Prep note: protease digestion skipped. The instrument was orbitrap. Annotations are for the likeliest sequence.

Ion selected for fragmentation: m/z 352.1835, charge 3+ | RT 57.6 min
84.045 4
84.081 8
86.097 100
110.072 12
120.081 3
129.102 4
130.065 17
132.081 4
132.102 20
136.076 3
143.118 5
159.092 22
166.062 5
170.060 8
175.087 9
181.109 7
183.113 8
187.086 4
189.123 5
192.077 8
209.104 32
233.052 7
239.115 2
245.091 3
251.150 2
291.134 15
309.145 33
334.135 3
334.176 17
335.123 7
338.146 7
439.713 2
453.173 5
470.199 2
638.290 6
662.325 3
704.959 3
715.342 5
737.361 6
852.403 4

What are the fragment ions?
E-H2O immonium 84.045 | K-NH3 immonium 84.081 | L/I immonium 86.097 | H immonium 110.072 | y1 132.102 | W immonium 159.092 | a2 181.109 | y2 189.123 | b2 209.104 | b3 338.146 | b4 453.173 | b6-H2O 662.325

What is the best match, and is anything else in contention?
AHEDKVWGL
Confidence in the match: 99%

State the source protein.
Transducin beta-like protein 3 (TBL3, Q12788), residues 603 to 611.

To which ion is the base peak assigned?
m/z 86.097 is assigned as L/I immonium, that is, the immonium ion of leucine or isoleucine.